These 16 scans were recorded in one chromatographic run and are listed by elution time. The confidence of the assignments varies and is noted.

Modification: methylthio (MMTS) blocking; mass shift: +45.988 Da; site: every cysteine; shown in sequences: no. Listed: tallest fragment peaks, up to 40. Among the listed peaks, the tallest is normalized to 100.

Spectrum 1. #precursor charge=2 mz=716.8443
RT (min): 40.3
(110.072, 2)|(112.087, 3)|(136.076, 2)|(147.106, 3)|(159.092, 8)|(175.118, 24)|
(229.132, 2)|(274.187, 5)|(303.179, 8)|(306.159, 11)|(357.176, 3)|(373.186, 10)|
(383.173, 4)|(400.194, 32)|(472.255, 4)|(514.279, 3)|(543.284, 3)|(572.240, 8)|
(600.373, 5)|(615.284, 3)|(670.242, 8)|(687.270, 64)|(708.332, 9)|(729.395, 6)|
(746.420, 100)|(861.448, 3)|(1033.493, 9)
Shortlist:
1. RQN[+0.9840]GDDPPLTYR | 85%
Ions assigned: 175.12: y1, 746.42: y6, 861.45: y7, 1033.49: y9, 400.19: b3, 572.24: b5, 687.27: b6, 729.40: y6-NH3, 383.17: b3-NH3, 670.24: b6-NH3, 708.33: precursor-NH3²⁺, 112.09: imm R-NH3, 136.08: imm Y

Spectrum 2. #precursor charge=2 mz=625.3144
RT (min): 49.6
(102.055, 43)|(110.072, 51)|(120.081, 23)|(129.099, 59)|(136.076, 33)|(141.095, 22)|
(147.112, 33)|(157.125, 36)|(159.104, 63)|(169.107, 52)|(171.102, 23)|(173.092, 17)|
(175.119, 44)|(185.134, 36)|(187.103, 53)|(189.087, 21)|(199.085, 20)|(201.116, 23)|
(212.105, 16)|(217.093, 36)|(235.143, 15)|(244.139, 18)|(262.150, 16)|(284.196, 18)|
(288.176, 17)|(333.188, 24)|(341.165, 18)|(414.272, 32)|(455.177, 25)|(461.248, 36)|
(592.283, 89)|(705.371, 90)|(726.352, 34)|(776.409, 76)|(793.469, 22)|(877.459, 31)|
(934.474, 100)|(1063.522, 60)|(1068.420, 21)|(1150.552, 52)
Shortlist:
1. VSEGTALMQASR | 99%
Ions assigned: 175.12: y1, 262.15: y2, 333.19: y3, 461.25: y4, 592.28: y5, 705.37: y6, 776.41: y7, 877.46: y8, 934.47: y9, 1063.52: y10, 1150.55: y11, 244.14: y2-H2O, 173.09: TA internal, 102.06: imm E

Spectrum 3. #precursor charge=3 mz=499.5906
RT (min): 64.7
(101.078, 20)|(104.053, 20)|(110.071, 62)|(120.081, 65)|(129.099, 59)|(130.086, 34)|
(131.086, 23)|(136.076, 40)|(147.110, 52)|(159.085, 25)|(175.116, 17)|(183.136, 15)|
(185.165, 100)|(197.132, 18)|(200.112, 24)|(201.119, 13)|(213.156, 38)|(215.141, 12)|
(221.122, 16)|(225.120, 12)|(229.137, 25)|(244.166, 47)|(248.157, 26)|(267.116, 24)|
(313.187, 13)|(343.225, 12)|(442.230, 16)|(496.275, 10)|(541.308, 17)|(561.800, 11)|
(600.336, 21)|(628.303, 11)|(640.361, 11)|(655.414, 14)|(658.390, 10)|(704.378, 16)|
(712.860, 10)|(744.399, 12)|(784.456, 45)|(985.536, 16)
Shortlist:
1. ASNTHLQTFTFTK at M+1 | 99%
Ions assigned: 147.11: y1, 248.16: y2, 496.28: y4, 744.40: y6, 985.54: y8, 561.80: y9²⁺, 712.86: y12²⁺, 130.09: y1-NH3, 110.07: imm H, 120.08: imm F

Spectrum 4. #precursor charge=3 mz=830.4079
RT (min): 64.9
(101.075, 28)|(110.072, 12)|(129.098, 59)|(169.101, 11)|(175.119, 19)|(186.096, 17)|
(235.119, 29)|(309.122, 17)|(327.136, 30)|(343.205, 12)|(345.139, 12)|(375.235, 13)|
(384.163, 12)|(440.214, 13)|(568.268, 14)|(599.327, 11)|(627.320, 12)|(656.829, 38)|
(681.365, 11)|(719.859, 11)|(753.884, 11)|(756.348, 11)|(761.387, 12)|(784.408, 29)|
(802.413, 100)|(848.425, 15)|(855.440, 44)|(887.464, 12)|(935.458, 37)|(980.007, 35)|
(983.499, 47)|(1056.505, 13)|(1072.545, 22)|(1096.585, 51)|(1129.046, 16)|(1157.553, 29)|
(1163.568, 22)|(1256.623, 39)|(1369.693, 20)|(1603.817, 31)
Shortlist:
1. ESQGQGQAVPHIVTSNVEHDSIR at M+1 | 98%
Ions assigned: 175.12: y1, 375.24: y3, 627.32: y5, 1056.51: y9, 1157.55: y10, 1256.62: y11, 1369.69: y12, 753.88: y13²⁺, 1603.82: y14, 802.41: y14²⁺, 887.46: y16²⁺, 980.01: y18²⁺, 1072.55: y20²⁺, 345.14: b3, 235.12: PH internal, 110.07: imm H

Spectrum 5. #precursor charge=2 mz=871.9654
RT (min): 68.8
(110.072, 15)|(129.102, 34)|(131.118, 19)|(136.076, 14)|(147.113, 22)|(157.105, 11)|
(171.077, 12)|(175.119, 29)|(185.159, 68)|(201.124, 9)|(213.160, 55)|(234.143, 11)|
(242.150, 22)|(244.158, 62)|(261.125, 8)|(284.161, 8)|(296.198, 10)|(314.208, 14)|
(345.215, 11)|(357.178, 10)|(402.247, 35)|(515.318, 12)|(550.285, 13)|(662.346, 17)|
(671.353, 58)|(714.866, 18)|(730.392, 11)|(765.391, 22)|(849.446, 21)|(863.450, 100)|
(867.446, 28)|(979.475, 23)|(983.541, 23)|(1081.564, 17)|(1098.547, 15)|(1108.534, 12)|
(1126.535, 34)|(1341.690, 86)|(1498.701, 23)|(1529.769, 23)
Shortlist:
1. IVTSPYTIHFTHTPK at M+1 | 99%
Ions assigned: 147.11: y1, 345.22: y3, 730.39: y6, 867.45: y7, 1081.56: y9, 1341.69: y11, 671.35: y11²⁺, 714.87: y12²⁺, 1529.77: y13, 765.39: y13²⁺, 213.16: b2, 314.21: b3, 129.10: y1-H2O, 849.45: y7-H2O, 662.35: y11-H2O²⁺, 296.20: b3-H2O, 201.12: VT internal, 261.13: PY internal, 110.07: imm H, 136.08: imm Y

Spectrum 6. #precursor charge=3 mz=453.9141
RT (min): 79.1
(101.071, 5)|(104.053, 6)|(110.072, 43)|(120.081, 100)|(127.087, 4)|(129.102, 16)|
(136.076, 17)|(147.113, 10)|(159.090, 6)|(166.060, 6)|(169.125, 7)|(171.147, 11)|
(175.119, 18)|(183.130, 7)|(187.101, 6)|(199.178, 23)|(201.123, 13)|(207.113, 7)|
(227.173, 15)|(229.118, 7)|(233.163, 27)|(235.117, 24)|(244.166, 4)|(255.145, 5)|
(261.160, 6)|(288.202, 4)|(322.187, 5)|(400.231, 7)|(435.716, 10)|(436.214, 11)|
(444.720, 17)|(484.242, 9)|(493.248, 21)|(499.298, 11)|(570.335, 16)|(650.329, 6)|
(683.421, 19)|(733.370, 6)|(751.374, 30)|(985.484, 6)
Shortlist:
1. FIIPHTQEAFR at M+1 | 99%
Ions assigned: 175.12: y1, 322.19: y2, 650.33: y5, 751.37: y6, 444.72: y7²⁺, 985.48: y8, 493.25: y8²⁺, 261.16: b2, 733.37: y6-H2O, 435.72: y7-H2O²⁺, 484.24: y8-H2O²⁺, 233.16: a2, 101.07: imm Q, 110.07: imm H, 120.08: imm F, 436.21: y7-H2O²⁺ isotope

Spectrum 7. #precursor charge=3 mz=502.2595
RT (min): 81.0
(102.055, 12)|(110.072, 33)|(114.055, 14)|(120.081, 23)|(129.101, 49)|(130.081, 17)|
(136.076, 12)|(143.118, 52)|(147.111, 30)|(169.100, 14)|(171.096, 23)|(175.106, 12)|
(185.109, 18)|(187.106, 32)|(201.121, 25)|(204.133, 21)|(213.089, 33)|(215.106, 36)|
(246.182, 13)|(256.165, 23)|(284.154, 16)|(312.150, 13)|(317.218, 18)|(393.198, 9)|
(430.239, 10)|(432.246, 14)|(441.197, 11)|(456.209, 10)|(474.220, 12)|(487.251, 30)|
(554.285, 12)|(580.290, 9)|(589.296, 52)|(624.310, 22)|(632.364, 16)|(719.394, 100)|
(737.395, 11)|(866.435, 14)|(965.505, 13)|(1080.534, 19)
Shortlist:
1. VDIPDNTANFSALK | 80%
Ions assigned: 147.11: y1, 965.51: y9, 1080.53: y10, 589.30: y11²⁺, 393.20: y11³⁺, 215.11: b2, 129.10: y1-H2O, 201.12: y4-NH3²⁺, 580.29: y11-H2O²⁺, 187.11: a2, 441.20: DIPD internal, 120.08: imm F

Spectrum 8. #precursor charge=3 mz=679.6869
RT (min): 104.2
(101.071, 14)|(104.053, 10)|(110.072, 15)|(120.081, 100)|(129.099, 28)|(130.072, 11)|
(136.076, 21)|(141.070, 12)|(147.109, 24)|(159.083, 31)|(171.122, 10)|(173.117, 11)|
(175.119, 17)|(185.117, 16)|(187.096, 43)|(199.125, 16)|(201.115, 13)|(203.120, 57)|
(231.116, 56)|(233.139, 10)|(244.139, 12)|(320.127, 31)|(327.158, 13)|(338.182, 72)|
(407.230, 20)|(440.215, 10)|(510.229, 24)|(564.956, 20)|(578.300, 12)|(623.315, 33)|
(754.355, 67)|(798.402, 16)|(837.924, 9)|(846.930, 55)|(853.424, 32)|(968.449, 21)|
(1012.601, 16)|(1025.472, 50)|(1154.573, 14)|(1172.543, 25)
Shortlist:
1. MVIPGGIDVHTHLQMPYK at M+1 | 90%
Ions assigned: 407.23: y3, 1154.57: y9, 798.40: y14²⁺, 846.93: y15²⁺, 564.96: y15³⁺, 231.12: b2, 837.92: y15-H2O²⁺, 203.12: a2, 338.18: VHT internal, 440.22: PGGID internal, 101.07: imm Q, 104.05: imm M, 110.07: imm H, 136.08: imm Y

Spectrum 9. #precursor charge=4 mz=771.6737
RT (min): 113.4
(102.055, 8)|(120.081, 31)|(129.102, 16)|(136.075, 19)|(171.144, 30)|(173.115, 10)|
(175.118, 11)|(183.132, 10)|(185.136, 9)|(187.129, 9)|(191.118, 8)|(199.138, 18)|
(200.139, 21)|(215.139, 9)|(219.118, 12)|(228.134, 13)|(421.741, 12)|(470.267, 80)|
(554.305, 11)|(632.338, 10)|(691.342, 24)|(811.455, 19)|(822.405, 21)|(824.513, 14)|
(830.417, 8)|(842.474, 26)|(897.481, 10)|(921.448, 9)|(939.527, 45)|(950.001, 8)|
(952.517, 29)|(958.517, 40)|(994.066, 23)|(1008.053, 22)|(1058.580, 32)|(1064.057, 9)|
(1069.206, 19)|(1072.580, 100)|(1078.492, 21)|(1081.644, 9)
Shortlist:
1. NLPRPSEVNETVLRPVNVEPPLTDLQR at M+1 | 90%
Ions assigned: 175.12: y1, 632.34: y5, 842.47: y7, 421.74: y7²⁺, 939.53: y8, 470.27: y8²⁺, 952.52: y25³⁺, 228.13: b2, 958.52: b17²⁺, 1008.05: b18²⁺, 1072.58: b19²⁺, 950.00: b17-NH3²⁺, 1064.06: b19-NH3²⁺, 200.14: a2, 215.14: LT internal, 102.06: imm E

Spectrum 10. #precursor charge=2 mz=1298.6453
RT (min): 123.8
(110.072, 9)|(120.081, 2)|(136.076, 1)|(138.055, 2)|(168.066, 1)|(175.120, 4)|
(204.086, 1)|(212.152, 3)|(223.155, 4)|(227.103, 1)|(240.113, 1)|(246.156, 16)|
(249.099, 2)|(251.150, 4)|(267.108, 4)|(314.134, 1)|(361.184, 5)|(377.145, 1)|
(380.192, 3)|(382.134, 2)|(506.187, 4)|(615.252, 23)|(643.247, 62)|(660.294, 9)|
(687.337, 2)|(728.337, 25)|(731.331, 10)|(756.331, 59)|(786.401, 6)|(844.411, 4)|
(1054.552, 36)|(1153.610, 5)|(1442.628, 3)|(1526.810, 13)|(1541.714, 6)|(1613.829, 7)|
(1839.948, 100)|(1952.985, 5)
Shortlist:
1. FNDEHIPESPYLVPIIAPSDDAR at M+1 | 99%
Ions assigned: 175.12: y1, 246.16: y2, 361.18: y3, 660.29: y6, 731.33: y7, 844.41: y8, 1054.55: y10, 1153.61: y11, 1526.81: y14, 1839.95: y17, 377.15: b3, 506.19: b4, 643.25: b5, 756.33: b6, 1541.71: b13, 615.25: a5, 728.34: a6, 223.16: HI-CO internal, 227.10: PE internal, 249.10: EH-H2O internal, 251.15: HI internal, 267.11: EH internal, 314.13: PES internal, 380.19: EHI internal, 382.13: DEH internal, 687.34: PESPYL internal, 110.07: imm H, 120.08: imm F, 136.08: imm Y

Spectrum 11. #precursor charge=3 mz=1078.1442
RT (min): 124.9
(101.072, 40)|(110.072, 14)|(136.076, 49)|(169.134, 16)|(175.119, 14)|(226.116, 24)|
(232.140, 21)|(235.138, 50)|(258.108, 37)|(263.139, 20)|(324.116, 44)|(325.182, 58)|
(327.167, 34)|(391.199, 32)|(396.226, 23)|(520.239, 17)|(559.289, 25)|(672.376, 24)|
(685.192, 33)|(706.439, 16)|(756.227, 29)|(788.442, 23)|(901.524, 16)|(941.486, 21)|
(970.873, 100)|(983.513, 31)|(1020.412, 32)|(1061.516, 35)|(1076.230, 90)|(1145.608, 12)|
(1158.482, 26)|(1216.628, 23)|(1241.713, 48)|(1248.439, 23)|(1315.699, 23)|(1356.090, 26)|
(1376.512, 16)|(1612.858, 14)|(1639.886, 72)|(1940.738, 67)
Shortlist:
1. YVQEPVQAYIVPSGDAHQSEYIAPCDCR at M+2 | 90%
Ions assigned: 175.12: y1, 324.12: y2, 685.19: y5, 756.23: y6, 1376.51: y11, 1940.74: y17, 970.87: y17²⁺, 1020.41: y18²⁺, 1158.48: y20²⁺, 1356.09: y24²⁺, 263.14: b2, 391.20: b3, 520.24: b4, 258.11: QE internal, 396.23: PVQA internal, 559.29: PVQAY internal, 672.38: PVQAYI internal, 101.07: imm Q, 110.07: imm H, 136.08: imm Y

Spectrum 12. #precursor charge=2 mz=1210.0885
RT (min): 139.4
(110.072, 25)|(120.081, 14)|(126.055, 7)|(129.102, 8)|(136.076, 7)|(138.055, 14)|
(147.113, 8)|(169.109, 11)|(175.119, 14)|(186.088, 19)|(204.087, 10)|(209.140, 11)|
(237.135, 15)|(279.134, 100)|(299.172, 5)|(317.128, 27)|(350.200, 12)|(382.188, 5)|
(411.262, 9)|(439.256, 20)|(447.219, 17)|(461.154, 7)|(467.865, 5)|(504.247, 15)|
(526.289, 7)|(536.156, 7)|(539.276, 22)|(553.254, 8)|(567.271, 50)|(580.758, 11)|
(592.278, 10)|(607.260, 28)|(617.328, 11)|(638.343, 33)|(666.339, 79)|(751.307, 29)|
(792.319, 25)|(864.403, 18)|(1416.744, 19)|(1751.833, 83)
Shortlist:
1. GQMIHVPESNSILFLGSPCVDK at M+2 | 90%
Ions assigned: 147.11: y1, 607.26: y5, 751.31: y7, 864.40: y8, 1751.83: y16, 186.09: b2, 317.13: b3, 567.27: b5, 666.34: b6, 129.10: y1-H2O, 539.28: a5, 638.34: a6, 209.14: HV-CO internal, 237.14: HV internal, 382.19: MIH internal, 461.15: PCVD internal, 110.07: imm H, 120.08: imm F

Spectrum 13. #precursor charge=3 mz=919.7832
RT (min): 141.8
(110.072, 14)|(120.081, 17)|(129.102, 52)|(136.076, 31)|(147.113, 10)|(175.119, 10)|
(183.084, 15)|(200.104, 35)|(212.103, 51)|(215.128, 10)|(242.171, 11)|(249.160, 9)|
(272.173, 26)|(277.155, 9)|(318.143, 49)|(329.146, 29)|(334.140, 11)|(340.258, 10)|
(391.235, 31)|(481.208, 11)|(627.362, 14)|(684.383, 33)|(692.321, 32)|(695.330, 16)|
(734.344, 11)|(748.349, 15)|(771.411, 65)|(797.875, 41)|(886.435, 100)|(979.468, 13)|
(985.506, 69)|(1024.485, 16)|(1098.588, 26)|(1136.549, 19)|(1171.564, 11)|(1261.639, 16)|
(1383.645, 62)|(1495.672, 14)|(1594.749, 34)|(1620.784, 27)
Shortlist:
1. AQEIAMQNHLPCIYLVDSGGANLPR at M+1 | 99%
Ions assigned: 175.12: y1, 272.17: y2, 627.36: y6, 684.38: y7, 771.41: y8, 886.44: y9, 985.51: y10, 1098.59: y11, 1261.64: y12, 1620.78: y15, 200.10: b2, 329.15: b3, 1136.55: b10, 1495.67: b13, 748.35: b13²⁺, 277.16: y5-NH3²⁺, 110.07: imm H, 136.08: imm Y

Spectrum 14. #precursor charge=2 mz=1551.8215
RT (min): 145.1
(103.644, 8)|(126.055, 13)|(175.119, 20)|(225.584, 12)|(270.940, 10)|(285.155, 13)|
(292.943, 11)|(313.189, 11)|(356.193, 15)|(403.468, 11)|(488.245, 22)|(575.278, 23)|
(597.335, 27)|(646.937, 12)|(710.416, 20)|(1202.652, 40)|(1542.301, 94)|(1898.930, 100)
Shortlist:
1. NAVAQLIQVAGHPNVVINNAAGNFISPSER at M+2 | 85%
Ions assigned: 175.12: y1, 488.25: y4, 575.28: y5, 285.16: b3, 356.19: b4, 597.34: b6, 710.42: b7, 1202.65: b12, 1542.30: precursor-NH3²⁺, 313.19: AQL internal

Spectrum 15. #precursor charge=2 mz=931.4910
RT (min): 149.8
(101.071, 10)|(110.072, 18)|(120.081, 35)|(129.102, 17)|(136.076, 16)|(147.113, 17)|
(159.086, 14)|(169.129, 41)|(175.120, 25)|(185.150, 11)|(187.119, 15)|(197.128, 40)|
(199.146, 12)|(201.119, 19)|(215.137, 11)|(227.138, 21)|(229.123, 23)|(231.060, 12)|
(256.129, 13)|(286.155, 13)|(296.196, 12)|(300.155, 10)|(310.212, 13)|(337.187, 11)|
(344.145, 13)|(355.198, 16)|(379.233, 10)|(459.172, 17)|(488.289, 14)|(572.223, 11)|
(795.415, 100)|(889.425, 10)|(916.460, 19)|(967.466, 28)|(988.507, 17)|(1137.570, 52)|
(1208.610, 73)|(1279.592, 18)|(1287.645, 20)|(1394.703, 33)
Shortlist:
1. SAPVLSVAGLGDPTQFFR | 90%
Ions assigned: 175.12: y1, 795.42: y6, 967.47: y8, 1137.57: y10, 1208.61: y11, 1394.70: y13, 256.13: b3, 355.20: b4, 337.19: b4-H2O, 197.13: PV internal, 310.21: PVL internal, 101.07: imm Q, 120.08: imm F

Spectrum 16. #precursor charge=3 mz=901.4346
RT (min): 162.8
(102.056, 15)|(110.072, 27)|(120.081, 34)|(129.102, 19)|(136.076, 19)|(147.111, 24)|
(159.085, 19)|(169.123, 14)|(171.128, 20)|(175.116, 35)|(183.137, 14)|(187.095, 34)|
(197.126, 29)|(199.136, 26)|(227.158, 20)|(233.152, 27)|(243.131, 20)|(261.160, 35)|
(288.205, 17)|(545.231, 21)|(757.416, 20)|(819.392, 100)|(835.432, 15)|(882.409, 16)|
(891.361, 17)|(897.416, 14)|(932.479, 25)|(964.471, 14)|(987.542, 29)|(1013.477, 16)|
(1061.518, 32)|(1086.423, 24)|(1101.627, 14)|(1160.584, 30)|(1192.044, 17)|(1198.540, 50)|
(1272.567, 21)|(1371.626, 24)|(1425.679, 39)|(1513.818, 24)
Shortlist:
1. TSGGGGQPEEGELIEVVEIPLEDSMK at M+2 | 90%
Ions assigned: 147.11: y1, 819.39: y7, 932.48: y8, 1061.52: y9, 1160.58: y10, 545.23: b7, 1086.42: b12, 129.10: y1-H2O, 102.06: imm E

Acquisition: The sample comes from Gallus gallus. Recorded for this sample: strain: specific-pathogen-free White Leghorn; material: spleen; time: 4 days post-infection. The digest was prepared with trypsin. Mass spectrometer used: Q Exactive.